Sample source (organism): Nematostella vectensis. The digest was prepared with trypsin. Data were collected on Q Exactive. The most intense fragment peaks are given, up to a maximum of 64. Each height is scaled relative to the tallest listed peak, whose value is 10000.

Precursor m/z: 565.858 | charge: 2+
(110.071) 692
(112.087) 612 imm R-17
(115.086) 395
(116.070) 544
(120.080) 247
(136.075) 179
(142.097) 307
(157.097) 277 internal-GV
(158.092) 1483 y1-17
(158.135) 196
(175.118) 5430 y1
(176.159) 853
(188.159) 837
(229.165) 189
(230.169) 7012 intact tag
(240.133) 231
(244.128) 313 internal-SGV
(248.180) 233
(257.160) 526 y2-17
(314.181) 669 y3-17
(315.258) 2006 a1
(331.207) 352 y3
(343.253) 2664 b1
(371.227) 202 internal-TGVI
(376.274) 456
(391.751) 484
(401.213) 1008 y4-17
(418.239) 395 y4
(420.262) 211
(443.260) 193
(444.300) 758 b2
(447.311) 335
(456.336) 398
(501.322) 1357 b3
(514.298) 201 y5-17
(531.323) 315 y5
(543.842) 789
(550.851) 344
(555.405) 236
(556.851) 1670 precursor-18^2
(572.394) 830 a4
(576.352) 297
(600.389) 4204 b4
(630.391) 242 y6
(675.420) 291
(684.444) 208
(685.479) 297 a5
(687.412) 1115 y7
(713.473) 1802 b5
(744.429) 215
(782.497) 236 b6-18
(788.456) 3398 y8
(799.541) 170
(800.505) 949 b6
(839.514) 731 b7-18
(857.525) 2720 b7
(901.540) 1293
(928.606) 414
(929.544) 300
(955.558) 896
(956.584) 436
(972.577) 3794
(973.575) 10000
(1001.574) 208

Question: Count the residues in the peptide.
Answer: The peptide is 9 residues long.

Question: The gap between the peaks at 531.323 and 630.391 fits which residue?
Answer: A residue mass of 99.068, that of valine (V), matches the observed gap of 99.068.

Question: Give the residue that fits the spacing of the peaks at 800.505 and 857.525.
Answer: A gap of 57.020 fits glycine (G), residue mass 57.021.

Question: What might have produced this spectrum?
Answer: [TMT6plex]-LTGVISGVR (confidence 99%)

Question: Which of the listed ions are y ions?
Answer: y1, y3, y4, y5, y6, y7 and y8.

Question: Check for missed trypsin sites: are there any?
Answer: It has none.

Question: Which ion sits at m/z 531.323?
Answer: m/z 531.323, ion y5, the last 5 residues (ISGVR), charge 1+.